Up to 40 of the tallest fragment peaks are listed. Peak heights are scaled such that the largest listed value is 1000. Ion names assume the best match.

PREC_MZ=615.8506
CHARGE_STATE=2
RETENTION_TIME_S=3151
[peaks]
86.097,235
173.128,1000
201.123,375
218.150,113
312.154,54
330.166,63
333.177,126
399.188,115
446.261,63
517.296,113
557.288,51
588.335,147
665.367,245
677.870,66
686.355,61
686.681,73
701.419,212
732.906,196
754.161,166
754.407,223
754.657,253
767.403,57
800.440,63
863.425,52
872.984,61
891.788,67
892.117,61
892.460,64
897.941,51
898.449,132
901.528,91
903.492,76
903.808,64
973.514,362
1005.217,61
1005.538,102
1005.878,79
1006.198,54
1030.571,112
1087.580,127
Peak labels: 218.150 [y(2) +AK]; 333.177 [y(3) +D]; 446.261 [y(4) +I]; 517.296 [y(5) +A]; 588.335 [y(6) +A]; 701.419 [y(7) +I]; 901.528 [y(9) +SI]; 1030.571 [y(10) +E]; 201.123 [b(2) +SI]; 330.166 [b(3) +E]; 312.154 [b(3)-H2O]; 399.188 [b(4)-H2O]; 173.128 [a(2)]; 86.097 [immonium L/I]
Hits:
1. SIESIIAAIDAK: confident, 99%
Molecular formula: C54H95N13O19; Calculated monoisotopic mass: 1229.6867 Da; Share of listed intensity explained: 50%; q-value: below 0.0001; Stretches of unproven order: S1-I2, S4-I5, A11-K12

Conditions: For digestion, trypsin was used. The experiment used Q Exactive as its mass spectrometer.